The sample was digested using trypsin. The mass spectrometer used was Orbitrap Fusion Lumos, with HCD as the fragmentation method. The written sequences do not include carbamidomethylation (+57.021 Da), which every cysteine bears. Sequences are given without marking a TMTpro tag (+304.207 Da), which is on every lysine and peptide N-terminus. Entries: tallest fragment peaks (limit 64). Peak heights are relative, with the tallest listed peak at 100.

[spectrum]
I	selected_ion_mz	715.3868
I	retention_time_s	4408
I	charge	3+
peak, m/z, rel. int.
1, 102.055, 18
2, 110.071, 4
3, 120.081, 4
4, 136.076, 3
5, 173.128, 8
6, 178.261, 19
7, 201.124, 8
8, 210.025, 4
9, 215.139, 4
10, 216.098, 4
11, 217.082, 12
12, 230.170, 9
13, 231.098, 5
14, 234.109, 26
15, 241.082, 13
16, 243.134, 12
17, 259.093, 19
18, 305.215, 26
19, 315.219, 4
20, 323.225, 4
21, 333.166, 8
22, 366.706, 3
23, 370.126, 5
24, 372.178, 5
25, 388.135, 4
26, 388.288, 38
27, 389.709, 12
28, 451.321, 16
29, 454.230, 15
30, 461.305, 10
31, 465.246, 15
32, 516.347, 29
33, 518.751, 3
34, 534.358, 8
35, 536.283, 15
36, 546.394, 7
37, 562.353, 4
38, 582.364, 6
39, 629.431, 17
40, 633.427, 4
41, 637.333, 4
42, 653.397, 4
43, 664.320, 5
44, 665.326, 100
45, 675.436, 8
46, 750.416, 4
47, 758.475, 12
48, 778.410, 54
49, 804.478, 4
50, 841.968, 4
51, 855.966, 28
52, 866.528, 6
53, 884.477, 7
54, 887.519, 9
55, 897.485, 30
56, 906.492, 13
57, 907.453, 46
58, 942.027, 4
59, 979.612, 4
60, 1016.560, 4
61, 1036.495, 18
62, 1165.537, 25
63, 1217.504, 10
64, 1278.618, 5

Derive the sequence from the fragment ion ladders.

Precursor neutral mass is 2143.139 Da (m/z 715.3868, charge state 3+).

With water plus a proton (19.018) as the starting point, the y ladder from the C-terminus reads:
y2 234.109: +215.091 = a gap (could be N + T, or Q + S, in either order)
y ion 866.528: +632.419 = an unassigned stretch
y ion 979.612: +113.084 = L/I
Subtract the last y ion from the whole peptide (MH+): 1164.53 = an unassigned stretch

b-ion ladder, read starting at the N-terminus, from a single proton (1.007):
b1 465.246: +464.239 = C(+57.02) with the terminal +304.21
b2 536.283: +71.037 = A
b3 665.326: +129.043 = E
b4 778.410: +113.084 = L/I
b5 907.453: +129.043 = E
b6 1036.495: +129.042 = E
b7 1165.537: +129.042 = E
b8 1278.618: +113.081 = L/I

That gives CAELEEEL[632.419 Da][215.091 Da]; these steps do not settle the rest. Leu and Ile weigh the same, so both are written L.

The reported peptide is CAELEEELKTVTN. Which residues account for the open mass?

632.419 = K(tmtpro)TV (calculated 632.418)
215.091 = TN (calculated 215.091)
The peptide's calculated mass is 2143.133 Da.

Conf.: 99%
Peaks accounted for: b3 665.326 | b4 778.410 | b5 907.453 | b10-H2O 2+ 897.485 | internal KT-H2O 516.347 | b9 2+ 855.966 | intact tag 305.215 | y2 234.109 | b7 1165.537 | internal EE 259.093 | b6 1036.495 | imm. E 102.055 | b2 536.283 | b1 465.246 | internal EE-H2O 241.082 | b10 2+ 906.492 | y2-NH3 217.082 | internal EL 243.134 | internal ELK 675.436 | internal TV 201.124 | internal TV-CO 173.128 | internal KT 534.358 | internal LK 546.394 | y5 866.528 | internal EEE-H2O 370.126 | internal ELE 372.178 | b8 1278.618 | internal EE-CO 231.098 | a3 637.333 | internal EELK 804.478 | a4 750.416 | y2-H2O 216.098 | internal EL-CO 215.139 | internal EEE 388.135 | y6 979.612 | internal KTV 633.427